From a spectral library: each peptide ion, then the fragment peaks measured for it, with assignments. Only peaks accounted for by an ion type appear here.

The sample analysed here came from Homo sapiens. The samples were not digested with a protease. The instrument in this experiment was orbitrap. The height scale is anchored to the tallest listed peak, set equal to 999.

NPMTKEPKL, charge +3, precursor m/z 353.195
132.102	217	y1
179.129	109	y3++
195.077	106	b2-NH3
243.171	111	y2-NH3
260.198	435	y2
357.250	999	y3
358.222	77	y6++
468.283	357	y4-H2O
486.293	112	y4
715.441	106	y6
846.477	131	y7
Confidence in the match: secure